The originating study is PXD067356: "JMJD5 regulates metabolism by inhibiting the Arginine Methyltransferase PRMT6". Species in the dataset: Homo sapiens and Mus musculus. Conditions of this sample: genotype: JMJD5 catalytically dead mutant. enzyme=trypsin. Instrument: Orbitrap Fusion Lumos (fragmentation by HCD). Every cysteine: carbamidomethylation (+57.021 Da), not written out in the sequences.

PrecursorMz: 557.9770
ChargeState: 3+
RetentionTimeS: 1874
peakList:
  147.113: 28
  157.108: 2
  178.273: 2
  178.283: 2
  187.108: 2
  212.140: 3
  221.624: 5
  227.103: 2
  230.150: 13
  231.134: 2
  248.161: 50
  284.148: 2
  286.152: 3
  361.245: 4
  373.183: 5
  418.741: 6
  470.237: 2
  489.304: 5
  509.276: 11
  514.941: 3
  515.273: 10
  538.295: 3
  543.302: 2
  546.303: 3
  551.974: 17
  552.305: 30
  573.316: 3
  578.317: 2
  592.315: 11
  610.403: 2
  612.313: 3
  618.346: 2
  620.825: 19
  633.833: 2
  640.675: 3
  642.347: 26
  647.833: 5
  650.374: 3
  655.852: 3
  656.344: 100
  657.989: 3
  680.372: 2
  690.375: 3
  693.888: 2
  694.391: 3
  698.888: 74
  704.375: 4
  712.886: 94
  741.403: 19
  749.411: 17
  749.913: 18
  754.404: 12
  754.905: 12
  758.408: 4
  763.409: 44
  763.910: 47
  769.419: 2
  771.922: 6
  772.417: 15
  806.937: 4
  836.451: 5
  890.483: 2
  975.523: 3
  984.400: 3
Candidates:
#1 RESPPIRAFEGAITK (99%)
Modified residues: none
Chemical formula: C74H122N22O22
Mass error: -0.7 ppm
Matched intensity: 72%
Cleavages seen: 13 of 14
Residues the ladder does not order: A8-F9
Fragment annotation: {"y1+": 147.113, "y2+": 248.161, "y3+": 361.245, "y5+": 489.304, "y6+": 618.346, "y8+": 836.451, "y12++": 650.374, "y13++": 693.888, "y14++": 758.408, "b2+": 286.152, "b3+": 373.183, "b4+": 470.237, "b5++": 284.148, "b6+": 680.372, "b7++": 418.741, "b10++": 592.315, "b11++": 620.825, "b12++": 656.344, "b13++": 712.886, "b14++": 763.409, "y2-H2O+": 230.150, "y2-NH3+": 231.134, "y9-NH3+": 975.523, "y14-H2O++": 749.411, "b8-NH3+": 890.483, "b11-NH3++": 612.313, "b12-NH3++": 647.833, "b13-NH3++": 704.375, "b14-H2O++": 754.404, "p-H2O+++": 551.974, "p-NH3+++": 552.305, "y13++ 13C": 694.391, "y14-H2O++ 13C": 749.913, "b14-H2O++ 13C": 754.905, "b14++ 13C": 763.910}